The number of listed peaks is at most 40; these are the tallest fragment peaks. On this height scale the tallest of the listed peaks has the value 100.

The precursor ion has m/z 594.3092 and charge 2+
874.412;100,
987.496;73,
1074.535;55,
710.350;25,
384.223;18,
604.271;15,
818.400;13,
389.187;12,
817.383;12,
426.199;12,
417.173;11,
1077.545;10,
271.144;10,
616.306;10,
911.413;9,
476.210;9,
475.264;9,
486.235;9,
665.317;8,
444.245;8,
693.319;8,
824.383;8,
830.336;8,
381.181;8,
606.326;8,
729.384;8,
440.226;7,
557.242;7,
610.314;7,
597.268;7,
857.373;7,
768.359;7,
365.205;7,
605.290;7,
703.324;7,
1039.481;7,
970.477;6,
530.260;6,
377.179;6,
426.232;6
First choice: ISLGNVYYMK
How sure: almost certain
Alternatives: none in contention
Modifications: none
Molecular formula: C55H86N12O15S
Calculated mass: 1186.6056 Da
Precursor error: -1.5 ppm
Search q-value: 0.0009
Source protein: Helix-turn-helix domain-containing protein (SAMN05444388_101657, A0A1M5H1C5)
Location: 245-254
Interpreted peaks:
874.412;100 y7,
987.496;73 y8,
1074.535;55 y9,
710.350;25 unknown,
384.223;18 internal LGNV,
604.271;15 y4,
818.400;13 unknown,
389.187;12 unknown,
817.383;12 y6,
426.199;12 internal VYY,
417.173;11 unknown,
1077.545;10 unknown,
271.144;10 unknown,
616.306;10 unknown,
911.413;9 unknown,
476.210;9 unknown,
475.264;9 unknown,
486.235;9 unknown,
665.317;8 unknown,
444.245;8 unknown,
693.319;8 unknown,
824.383;8 unknown,
830.336;8 unknown,
381.181;8 unknown,
606.326;8 unknown,
729.384;8 b7-H2O,
440.226;7 unknown,
557.242;7 internal VYYM,
610.314;7 unknown,
597.268;7 unknown,
857.373;7 y7-NH3,
768.359;7 unknown,
365.205;7 unknown,
605.290;7 unknown,
703.324;7 unknown,
1039.481;7 unknown,
970.477;6 y8-NH3,
530.260;6 unknown,
377.179;6 internal NVY,
426.232;6 unknown

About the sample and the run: The sample analysed here came from Flavobacterium johnsoniae. Conditions of this sample: medium: CYE medium. Enzyme: trypsin. The measurements were made on timsTOF Pro.